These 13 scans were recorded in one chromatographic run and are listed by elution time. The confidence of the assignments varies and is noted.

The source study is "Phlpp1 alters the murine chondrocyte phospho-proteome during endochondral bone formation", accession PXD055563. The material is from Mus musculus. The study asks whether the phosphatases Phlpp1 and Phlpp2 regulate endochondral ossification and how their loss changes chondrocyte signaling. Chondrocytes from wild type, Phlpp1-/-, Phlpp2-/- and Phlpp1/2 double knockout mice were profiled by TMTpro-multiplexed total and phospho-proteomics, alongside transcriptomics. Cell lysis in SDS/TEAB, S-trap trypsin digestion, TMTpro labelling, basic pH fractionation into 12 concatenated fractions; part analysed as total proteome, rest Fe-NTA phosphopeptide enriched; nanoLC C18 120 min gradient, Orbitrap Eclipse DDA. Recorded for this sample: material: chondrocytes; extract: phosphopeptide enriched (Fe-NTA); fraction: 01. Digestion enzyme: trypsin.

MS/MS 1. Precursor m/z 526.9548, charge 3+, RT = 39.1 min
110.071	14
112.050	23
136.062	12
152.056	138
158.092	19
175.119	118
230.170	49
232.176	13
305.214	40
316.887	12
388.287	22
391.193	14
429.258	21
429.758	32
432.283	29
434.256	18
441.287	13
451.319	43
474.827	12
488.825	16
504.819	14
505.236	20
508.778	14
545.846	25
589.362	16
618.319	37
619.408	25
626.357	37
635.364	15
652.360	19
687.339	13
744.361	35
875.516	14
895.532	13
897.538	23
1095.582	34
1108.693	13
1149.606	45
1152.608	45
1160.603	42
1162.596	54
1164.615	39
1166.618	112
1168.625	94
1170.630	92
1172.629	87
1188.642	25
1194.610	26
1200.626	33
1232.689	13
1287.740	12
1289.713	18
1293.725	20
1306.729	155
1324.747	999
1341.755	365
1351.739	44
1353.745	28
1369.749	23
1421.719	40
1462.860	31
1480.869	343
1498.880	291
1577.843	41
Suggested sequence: [+304.2071]-K[+304.2071]GS[+79.9663]INSER (prob. 90%)
PTMs: a TMTpro tag on the N-terminus, a TMTpro tag on K1 and phosphorylation on S3 | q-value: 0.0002 | Measured neutral mass: 1577.843 Da | Order not fixed by the main ion series: K1-S3, S6-E7
Ions assigned: 175.119 -> y1, 305.214 -> intact tag, 618.319 -> y5, 744.361 -> y7-H3PO4, 432.283 -> b3-H3PO4 2+, 545.846 -> b5-H3PO4 2+, 505.236 -> y4, 158.092 -> y1-NH3, 589.362 -> b6-H3PO4 2+, 488.825 -> b4-H3PO4 2+, 391.193 -> y3, 687.339 -> y6-H3PO4

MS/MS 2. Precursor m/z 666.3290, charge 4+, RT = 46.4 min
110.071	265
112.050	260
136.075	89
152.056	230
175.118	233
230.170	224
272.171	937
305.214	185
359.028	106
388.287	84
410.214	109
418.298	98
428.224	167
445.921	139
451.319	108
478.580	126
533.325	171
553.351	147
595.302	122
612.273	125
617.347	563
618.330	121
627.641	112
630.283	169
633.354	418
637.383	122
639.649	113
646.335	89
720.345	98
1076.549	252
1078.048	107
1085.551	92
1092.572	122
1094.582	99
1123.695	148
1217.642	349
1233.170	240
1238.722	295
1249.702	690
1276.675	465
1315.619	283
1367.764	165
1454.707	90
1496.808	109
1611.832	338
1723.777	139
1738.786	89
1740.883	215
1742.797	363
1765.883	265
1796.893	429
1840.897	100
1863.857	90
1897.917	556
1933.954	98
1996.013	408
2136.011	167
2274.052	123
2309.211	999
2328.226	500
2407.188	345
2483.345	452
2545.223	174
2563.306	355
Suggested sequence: [+304.2071]-AADEK[+304.2071]GS[+79.9663]PRT[+79.9663]EDEGK[+304.2071] (prob. 60%)
Measured neutral mass: 2661.287 Da
Ions assigned: 1249.702 -> b7-H3PO4, 1217.642 -> y8-H3PO4, 1315.619 -> y8, 305.214 -> intact tag, 637.383 -> y3, 451.319 -> y1

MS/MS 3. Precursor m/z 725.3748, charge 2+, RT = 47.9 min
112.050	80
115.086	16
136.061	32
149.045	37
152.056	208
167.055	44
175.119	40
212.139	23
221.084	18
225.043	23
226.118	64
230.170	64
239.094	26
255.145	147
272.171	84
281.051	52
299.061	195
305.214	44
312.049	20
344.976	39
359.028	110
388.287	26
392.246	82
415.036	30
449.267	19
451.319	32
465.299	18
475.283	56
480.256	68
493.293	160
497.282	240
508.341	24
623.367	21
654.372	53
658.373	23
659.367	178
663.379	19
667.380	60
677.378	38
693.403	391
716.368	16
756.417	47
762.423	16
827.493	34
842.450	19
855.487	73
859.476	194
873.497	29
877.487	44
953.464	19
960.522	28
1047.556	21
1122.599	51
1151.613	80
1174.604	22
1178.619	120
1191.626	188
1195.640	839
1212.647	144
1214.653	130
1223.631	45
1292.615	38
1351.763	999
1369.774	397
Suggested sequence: [+304.2071]-STPS[+79.9663]PVPQPR (prob. 98%)
PTMs: a TMTpro tag on the N-terminus and phosphorylation on S4 | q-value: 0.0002 | Measured neutral mass: 1448.735 Da | Order not fixed by the main ion series: P3-S4, P5-V6, P7-Q8
Ions assigned: 693.403 -> y6, 497.282 -> y4, 859.476 -> y8-H3PO4, 659.367 -> b4-H3PO4, 493.293 -> b2, 255.145 -> y2-NH3, 272.171 -> y2, 392.246 -> b1, 855.487 -> b6-H3PO4, 480.256 -> y4-NH3, 475.283 -> b2-H2O, 756.417 -> b5-H3PO4, 305.214 -> intact tag, 175.119 -> y1, 960.522 -> y9-H3PO4, 953.464 -> b6, 465.299 -> a2, 762.423 -> y7-H3PO4, 716.368 -> prec-H2O 2+

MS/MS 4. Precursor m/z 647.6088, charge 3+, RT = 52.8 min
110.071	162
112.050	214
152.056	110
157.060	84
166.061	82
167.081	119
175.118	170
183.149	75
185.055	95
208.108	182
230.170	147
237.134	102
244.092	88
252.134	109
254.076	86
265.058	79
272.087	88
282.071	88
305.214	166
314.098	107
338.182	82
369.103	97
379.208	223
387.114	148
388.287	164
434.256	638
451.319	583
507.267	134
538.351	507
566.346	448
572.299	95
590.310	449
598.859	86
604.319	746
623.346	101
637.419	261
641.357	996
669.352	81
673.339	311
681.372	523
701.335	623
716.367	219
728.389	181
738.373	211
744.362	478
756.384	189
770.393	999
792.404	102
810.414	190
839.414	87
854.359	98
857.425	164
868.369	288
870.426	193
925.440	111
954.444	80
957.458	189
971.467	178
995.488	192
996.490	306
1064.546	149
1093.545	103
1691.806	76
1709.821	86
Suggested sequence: [+304.2071]-ESS[+79.9663]PSNSPS[+79.9663]PQGFR (prob. 80%); [+304.2071]-ES[+79.9663]SPSNSPS[+79.9663]PQGFR (prob. 15%)
The doubt is over which residue is modified.
Measured neutral mass: 1939.805 Da
Ions assigned for the first candidate: 770.393 -> y7-H3PO4, 604.319 -> y5, 434.256 -> b1, 590.310 -> b3-H3PO4, 673.339 -> y6-H3PO4, 868.369 -> y7, 379.208 -> y3, 971.467 -> y9-H3PO4, 175.118 -> y1, 305.214 -> intact tag, 857.425 -> y8-H3PO4, 507.267 -> y4, 854.359 -> b5-H2O

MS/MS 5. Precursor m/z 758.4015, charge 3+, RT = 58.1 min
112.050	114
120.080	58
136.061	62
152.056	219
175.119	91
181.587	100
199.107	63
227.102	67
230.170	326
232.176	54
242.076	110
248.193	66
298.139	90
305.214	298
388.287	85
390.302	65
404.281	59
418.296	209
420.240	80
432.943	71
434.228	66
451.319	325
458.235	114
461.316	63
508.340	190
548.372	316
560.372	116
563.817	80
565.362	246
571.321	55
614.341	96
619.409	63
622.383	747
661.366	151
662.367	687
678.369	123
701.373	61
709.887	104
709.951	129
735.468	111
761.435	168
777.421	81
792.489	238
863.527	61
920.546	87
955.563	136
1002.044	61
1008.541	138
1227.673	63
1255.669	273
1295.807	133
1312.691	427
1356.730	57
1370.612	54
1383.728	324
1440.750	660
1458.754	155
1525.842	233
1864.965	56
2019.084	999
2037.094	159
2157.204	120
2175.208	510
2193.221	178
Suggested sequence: [+304.2071]-RPITGGS[+79.9663]GGGEGAGLGGGK[+304.2071] (prob. 85%); [+304.2071]-RPIT[+79.9663]GGSGGGEGAGLGGGK[+304.2071] (prob. 15%)
The doubt is over which residue is modified.
PTMs: a TMTpro tag on the N-terminus, phosphorylation on S7 and a TMTpro tag on K19 | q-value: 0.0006 | Measured neutral mass: 2272.183 Da | Order not fixed by the main ion series: P2-E11
Ions assigned for the first candidate: 622.383 -> y4, 1440.750 -> b14-H3PO4, 1312.691 -> b12-H3PO4, 451.319 -> y1, 1383.728 -> b13-H3PO4, 305.214 -> intact tag, 1255.669 -> b11-H3PO4, 565.362 -> y3, 792.489 -> y6, 508.340 -> y2, 955.563 -> b7-H3PO4, 735.468 -> y5, 920.546 -> y8, 777.421 -> b15-H3PO4 2+, 563.817 -> b10-H3PO4 2+, 461.316 -> b1, 863.527 -> y7, 1370.612 -> y13-NH3

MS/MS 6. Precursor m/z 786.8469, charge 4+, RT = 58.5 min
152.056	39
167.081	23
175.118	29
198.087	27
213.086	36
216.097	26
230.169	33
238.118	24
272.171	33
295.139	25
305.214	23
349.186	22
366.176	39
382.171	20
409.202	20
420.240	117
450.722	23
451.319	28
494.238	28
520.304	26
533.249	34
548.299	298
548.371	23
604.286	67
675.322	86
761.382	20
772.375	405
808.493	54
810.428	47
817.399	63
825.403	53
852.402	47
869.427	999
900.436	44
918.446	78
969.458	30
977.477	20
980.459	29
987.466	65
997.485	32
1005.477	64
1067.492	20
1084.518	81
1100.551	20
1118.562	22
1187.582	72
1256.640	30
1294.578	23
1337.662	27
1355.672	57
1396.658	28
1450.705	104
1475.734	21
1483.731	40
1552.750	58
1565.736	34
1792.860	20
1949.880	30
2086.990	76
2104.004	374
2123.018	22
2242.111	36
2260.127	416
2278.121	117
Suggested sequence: [+304.2071]-DQPDGTSLS[+79.9663]PAQS[+79.9663]PSQSQPPAAC[+57.0215]TPR (prob. 98%)
PTMs: a TMTpro tag on the N-terminus, phosphorylation on S9, phosphorylation on S13 and carbamidomethylation on C23 | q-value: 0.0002 | Measured neutral mass: 3143.358 Da | Order not fixed by the main ion series: P3-G5, S9-S13, P14-Q16, C23-T24
Ions assigned: 869.427 -> y8, 772.375 -> y7, 548.299 -> b2, 420.240 -> b1, 675.322 -> y6, 1084.518 -> y10, 918.446 -> b6, 1187.582 -> b9-H3PO4, 604.286 -> y5, 987.466 -> b7-H2O, 1005.477 -> b7, 817.399 -> b5, 1355.672 -> b11-H3PO4, 852.402 -> y8-NH3, 900.436 -> b6-H2O, 1483.731 -> b12-H3PO4, 213.086 -> int. PD, 533.249 -> y4, 272.171 -> y2, 997.485 -> y9, 175.118 -> y1, 980.459 -> y9-NH3, 1396.658 -> y13, 198.087 -> int. SQ-H2O, 520.304 -> a2, 216.097 -> int. SQ, 305.214 -> intact tag, 1118.562 -> b8, 1067.492 -> y10-NH3, 977.477 -> a7, 1100.551 -> b8-H2O

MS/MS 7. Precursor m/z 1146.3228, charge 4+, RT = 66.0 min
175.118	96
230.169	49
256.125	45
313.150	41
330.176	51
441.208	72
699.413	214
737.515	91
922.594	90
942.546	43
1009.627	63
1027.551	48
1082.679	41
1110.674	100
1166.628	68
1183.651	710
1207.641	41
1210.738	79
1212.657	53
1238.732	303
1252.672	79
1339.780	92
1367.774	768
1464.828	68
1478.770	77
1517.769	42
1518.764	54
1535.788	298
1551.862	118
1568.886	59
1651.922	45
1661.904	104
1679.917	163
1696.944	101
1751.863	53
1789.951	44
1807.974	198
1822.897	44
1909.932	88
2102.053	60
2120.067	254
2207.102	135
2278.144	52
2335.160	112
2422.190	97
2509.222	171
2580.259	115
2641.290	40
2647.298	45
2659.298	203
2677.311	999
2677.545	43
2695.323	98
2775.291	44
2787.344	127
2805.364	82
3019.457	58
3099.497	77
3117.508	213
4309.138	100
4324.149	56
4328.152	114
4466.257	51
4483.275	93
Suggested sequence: [+304.2071]-K[+304.2071]ANSTQEPSQQPASSGASPLSASEGPES[+79.9663]PGSSRPSVAGLR (prob. 99%)
PTMs: a TMTpro tag on the N-terminus, a TMTpro tag on K1 and phosphorylation on S28 | Measured neutral mass: 4581.262 Da | Order not fixed by the main ion series: A2-N3, P12-S28, P29-S31, S32-R33, P34-L39
Ions assigned: 2677.311 -> y29-H3PO4, 1367.774 -> b7, 1183.651 -> y12, 1238.732 -> b6, 1535.788 -> y16-H3PO4, 2120.067 -> y22-H3PO4, 699.413 -> y7, 3117.508 -> y33-H3PO4, 1807.974 -> b11, 2509.222 -> y27-H3PO4, 1679.917 -> b10, 2207.102 -> y23-H3PO4, 1551.862 -> b9, 2580.259 -> y28-H3PO4, 2335.160 -> y25-H3PO4, 1661.904 -> b10-H2O, 1110.674 -> b5, 2422.190 -> y26-H3PO4, 175.118 -> y1, 1339.780 -> a7, 737.515 -> b1, 922.594 -> b3, 1909.932 -> y20-H3PO4, 2805.364 -> y30-H3PO4, 1252.672 -> y13-H3PO4, 1210.738 -> a6, 1478.770 -> y15-H3PO4, 441.208 -> int. PSQQ, 1464.828 -> b8, 1166.628 -> y12-NH3, 1009.627 -> b4, 1751.863 -> y18-H3PO4, 2278.144 -> y24-H3PO4, 1651.922 -> a10, 1822.897 -> y19-H3PO4, 1789.951 -> b11-H2O, 2775.291 -> y29, 942.546 -> y9, 1082.679 -> a5, 313.150 -> int. PSQ

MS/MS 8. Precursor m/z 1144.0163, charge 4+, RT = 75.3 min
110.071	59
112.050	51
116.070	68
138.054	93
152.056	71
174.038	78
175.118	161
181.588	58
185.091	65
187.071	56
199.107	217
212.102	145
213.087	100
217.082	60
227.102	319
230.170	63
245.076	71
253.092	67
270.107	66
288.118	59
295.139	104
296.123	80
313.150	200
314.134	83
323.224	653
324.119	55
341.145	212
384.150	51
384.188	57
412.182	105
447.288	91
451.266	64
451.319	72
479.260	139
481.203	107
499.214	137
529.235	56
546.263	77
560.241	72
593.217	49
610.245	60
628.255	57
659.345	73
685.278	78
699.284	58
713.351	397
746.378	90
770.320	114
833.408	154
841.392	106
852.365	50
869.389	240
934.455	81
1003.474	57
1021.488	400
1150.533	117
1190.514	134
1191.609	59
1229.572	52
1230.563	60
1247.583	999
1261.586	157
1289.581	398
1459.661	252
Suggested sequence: [+304.2071]-HDSS[+79.9663]PPNAVPNTADEGIADTLPENASEPDPESTSSLNQER (prob. 70%); [+304.2071]-HDS[+79.9663]SPPNAVPNTADEGIADTLPENASEPDPESTSSLNQER (prob. 15%)
The doubt is over which residue is modified.
Measured neutral mass: 4572.036 Da
Ions assigned for the first candidate: 1247.583 -> y11, 1021.488 -> y9, 1289.581 -> b9, 713.351 -> b4-H3PO4, 227.102 -> int. PE, 1459.661 -> y13, 199.107 -> int. PE-CO, 341.145 -> int. PEN, 313.150 -> int. PNT, 175.118 -> y1, 1261.586 -> a9, 833.408 -> y7, 212.102 -> int. PN, 479.260 -> int. PPNAV, 499.214 -> int. PNTAD, 1190.514 -> b8, 1150.533 -> y10, 412.182 -> int. PENA, 295.139 -> int. PNT-H2O, 213.087 -> int. PD, 746.378 -> y6, 314.134 -> int. SEP, 934.455 -> y8, 296.123 -> int. SEP-H2O, 546.263 -> y4, 659.345 -> y5, 560.241 -> b7 2+, 245.076 -> int. DE, 270.107 -> int. TAD-H2O, 185.091 -> int. PD-CO, 1230.563 -> y11-NH3, 217.082 -> int. DT, 110.071 -> immonium H, 1191.609 -> b9-H3PO4, 288.118 -> int. TAD, 1003.474 -> y9-H2O, 628.255 -> int. PNTADE, 384.188 -> int. PNTA, 187.071 -> int. AD, 529.235 -> y4-NH3, 1229.572 -> y11-H2O

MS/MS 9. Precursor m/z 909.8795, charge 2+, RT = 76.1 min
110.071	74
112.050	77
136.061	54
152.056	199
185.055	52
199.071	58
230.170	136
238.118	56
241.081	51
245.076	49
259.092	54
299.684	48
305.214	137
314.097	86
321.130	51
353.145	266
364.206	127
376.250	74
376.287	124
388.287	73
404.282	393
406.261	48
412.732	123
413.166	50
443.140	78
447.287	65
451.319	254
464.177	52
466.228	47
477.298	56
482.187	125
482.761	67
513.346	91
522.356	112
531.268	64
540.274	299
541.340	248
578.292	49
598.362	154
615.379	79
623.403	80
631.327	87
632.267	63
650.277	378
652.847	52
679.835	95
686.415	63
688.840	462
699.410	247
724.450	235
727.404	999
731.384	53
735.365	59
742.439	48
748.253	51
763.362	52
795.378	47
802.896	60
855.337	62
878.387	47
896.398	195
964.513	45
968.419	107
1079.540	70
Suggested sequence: [+304.2071]-VHGEPAS[+79.9663]DLS[+79.9663]DID (prob. 99%)
PTMs: a TMTpro tag on the N-terminus, phosphorylation on S7 and phosphorylation on S10 | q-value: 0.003 | Measured neutral mass: 1817.744 Da | Order not fixed by the main ion series: P5-D13
Ions assigned: 727.404 -> b4, 404.282 -> b1, 540.274 -> b8-H3PO4 2+, 541.340 -> b2, 699.410 -> a4, 598.362 -> b3, 305.214 -> intact tag, 376.287 -> a1, 513.346 -> a2, 110.071 -> immonium H, 1079.540 -> b8-H3PO4, 482.761 -> b7-H3PO4 2+, 964.513 -> b7-H3PO4

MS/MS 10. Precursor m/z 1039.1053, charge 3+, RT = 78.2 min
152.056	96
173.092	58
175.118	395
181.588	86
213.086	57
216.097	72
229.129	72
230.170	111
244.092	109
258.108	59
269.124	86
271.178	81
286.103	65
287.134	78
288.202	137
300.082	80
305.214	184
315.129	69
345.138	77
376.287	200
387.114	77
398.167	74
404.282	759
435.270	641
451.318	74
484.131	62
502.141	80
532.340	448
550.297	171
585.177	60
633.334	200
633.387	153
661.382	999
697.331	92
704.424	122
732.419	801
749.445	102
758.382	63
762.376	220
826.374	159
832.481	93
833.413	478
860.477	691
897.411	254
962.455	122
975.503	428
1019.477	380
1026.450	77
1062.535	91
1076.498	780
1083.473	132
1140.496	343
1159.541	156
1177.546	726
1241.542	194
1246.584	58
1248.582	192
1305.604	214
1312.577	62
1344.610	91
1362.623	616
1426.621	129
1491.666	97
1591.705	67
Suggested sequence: [+304.2071]-VQEAQDSDSDT[+79.9663]EGGATGGEAEM[+15.9949]DFLR (prob. 55%); [+304.2071]-VQEAQDSDS[+79.9663]DTEGGATGGEAEM[+15.9949]DFLR (prob. 45%)
The doubt is over which residue is modified.
Measured neutral mass: 3114.294 Da
Ions assigned for the first candidate: 661.382 -> b3, 732.419 -> b4, 1076.498 -> y10-CH4SO, 404.282 -> b1, 1177.546 -> y11-CH4SO, 860.477 -> b5, 435.270 -> y3, 1362.623 -> y14-CH4SO, 833.413 -> y7-CH4SO, 532.340 -> b2, 975.503 -> b6, 175.118 -> y1, 1019.477 -> y9-CH4SO, 1140.496 -> y10, 897.411 -> y7, 762.376 -> y6-CH4SO, 1305.604 -> y13-CH4SO, 376.287 -> a1, 633.334 -> y5-CH4SO, 1241.542 -> y11, 1248.582 -> y12-CH4SO, 305.214 -> intact tag, 550.297 -> y4, 826.374 -> y6, 1159.541 -> b8-H2O, 633.387 -> a3, 288.202 -> y2, 1083.473 -> y9, 1426.621 -> y14, 962.455 -> y8-CH4SO, 704.424 -> a4, 244.092 -> int. QD, 1491.666 -> y15-CH4SO, 832.481 -> a5, 697.331 -> y5, 1062.535 -> b7, 271.178 -> y2-NH3, 287.134 -> int. GGAT, 345.138 -> int. TGGE, 1026.450 -> y8, 216.097 -> int. TGG, 315.129 -> int. AQD, 1591.705 -> b12-H3PO4, 1312.577 -> y12, 258.108 -> int. QE, 1246.584 -> b9-H2O, 173.092 -> int. AT

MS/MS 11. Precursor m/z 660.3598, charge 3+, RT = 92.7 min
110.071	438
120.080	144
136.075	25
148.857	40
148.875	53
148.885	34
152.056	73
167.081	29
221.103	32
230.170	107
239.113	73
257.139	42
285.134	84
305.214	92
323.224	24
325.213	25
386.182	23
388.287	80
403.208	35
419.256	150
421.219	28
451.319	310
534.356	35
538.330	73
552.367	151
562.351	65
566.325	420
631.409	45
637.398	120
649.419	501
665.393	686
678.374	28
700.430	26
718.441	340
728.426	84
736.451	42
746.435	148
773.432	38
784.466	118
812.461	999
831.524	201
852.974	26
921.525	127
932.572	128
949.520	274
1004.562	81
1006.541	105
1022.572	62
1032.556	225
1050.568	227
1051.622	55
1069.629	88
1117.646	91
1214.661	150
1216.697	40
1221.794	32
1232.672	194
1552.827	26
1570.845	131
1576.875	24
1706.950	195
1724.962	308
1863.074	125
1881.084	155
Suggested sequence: [+304.2071]-NFVFHTLS[+79.9663]PTK[+304.2071] (prob. 99%)
PTMs: a TMTpro tag on the N-terminus, phosphorylation on S8 and a TMTpro tag on K11 | Measured neutral mass: 1978.058 Da | Order not fixed by the main ion series: L7-S8
Ions assigned: 812.461 -> b4, 665.393 -> b3, 649.419 -> y3, 110.071 -> immonium H, 566.325 -> b2, 718.441 -> y4-H3PO4, 451.319 -> y1, 949.520 -> b5, 1050.568 -> b6, 1032.556 -> b6-H2O, 831.524 -> y5-H3PO4, 1232.672 -> b8-H3PO4, 552.367 -> y2, 419.256 -> b1, 120.080 -> immonium F, 932.572 -> y6-H3PO4, 921.525 -> a5, 637.398 -> a3, 784.466 -> a4, 305.214 -> intact tag, 1069.629 -> y7-H3PO4, 285.134 -> int. FH, 538.330 -> a2, 239.113 -> int. HT, 1022.572 -> a6, 631.409 -> y3-H2O, 257.139 -> int. FH-CO, 1216.697 -> y8-H3PO4, 534.356 -> y2-H2O, 221.103 -> int. HT-H2O, 325.213 -> y3 2+, 386.182 -> int. FHT

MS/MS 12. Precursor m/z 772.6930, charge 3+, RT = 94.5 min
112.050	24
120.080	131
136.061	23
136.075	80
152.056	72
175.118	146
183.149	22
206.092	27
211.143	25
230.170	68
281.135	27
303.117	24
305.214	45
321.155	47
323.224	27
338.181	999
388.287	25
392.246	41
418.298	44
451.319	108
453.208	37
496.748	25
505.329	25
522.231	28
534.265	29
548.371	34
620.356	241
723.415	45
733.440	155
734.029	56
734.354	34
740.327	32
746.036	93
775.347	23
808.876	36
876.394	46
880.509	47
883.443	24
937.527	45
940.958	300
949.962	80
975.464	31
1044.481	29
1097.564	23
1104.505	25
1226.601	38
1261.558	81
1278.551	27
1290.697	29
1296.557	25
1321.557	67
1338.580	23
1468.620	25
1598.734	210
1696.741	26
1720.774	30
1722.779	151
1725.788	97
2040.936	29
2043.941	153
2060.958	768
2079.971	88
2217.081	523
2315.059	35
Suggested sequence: [+304.2071]-SLDLFGC[+57.0215]EVTNRS[+79.9663]DYR (prob. 80%); [+304.2071]-SLDLFGC[+57.0215]EVT[+79.9663]NRSDYR (prob. 20%)
The doubt is over which residue is modified.
Measured neutral mass: 2315.057 Da
Ions assigned for the first candidate: 338.181 -> y2, 940.958 -> b14-H3PO4 2+, 620.356 -> b3, 1598.734 -> y13-H3PO4, 733.440 -> b4, 175.118 -> y1, 120.080 -> immonium F, 136.075 -> immonium Y, 321.155 -> y2-NH3, 880.509 -> b5, 937.527 -> b6, 305.214 -> intact tag, 392.246 -> b1, 1226.601 -> b8, 453.208 -> y3, 522.231 -> y4-H3PO4, 496.748 -> y8-H3PO4 2+, 505.329 -> b2, 883.443 -> b13-H3PO4 2+, 1097.564 -> b7, 1338.580 -> y11-H3PO4

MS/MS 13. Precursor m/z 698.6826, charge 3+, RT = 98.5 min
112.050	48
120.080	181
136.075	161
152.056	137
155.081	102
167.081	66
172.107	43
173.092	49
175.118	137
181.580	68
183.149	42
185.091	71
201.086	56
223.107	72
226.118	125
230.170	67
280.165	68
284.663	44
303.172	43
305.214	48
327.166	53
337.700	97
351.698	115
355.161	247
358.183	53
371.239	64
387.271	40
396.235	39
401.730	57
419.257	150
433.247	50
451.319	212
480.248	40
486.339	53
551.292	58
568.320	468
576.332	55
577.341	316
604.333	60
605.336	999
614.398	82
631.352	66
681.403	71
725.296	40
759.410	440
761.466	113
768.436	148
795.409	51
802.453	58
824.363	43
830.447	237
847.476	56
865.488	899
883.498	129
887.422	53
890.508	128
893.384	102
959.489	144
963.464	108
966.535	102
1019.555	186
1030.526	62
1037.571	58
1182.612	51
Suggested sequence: [+304.2071]-GGWPGAEATPSLPLGGS[+79.9663]R (prob. 99%)
PTMs: a TMTpro tag on the N-terminus and phosphorylation on S17 | Measured neutral mass: 2093.026 Da | Order not fixed by the main ion series: G1-G2, P4-G5, P10-S17
Ions assigned: 605.336 -> b3, 865.488 -> y9-H3PO4, 568.320 -> y6-H3PO4, 759.410 -> b5, 577.341 -> a3, 355.161 -> int. PGAE, 830.447 -> b6, 419.257 -> b2, 768.436 -> y8-H3PO4, 959.489 -> b7, 175.118 -> y1, 226.118 -> int. PGA, 963.464 -> y9, 966.535 -> y10-H3PO4, 155.081 -> int. PG, 185.091 -> int. PS, 681.403 -> y7-H3PO4, 167.081 -> int. PS-H2O, 1030.526 -> b8, 1037.571 -> y11-H3PO4, 802.453 -> a6, 201.086 -> int. AE, 358.183 -> y4-H3PO4, 433.247 -> y9-H3PO4 2+, 173.092 -> int. AT, 305.214 -> intact tag, 284.663 -> y6-H3PO4 2+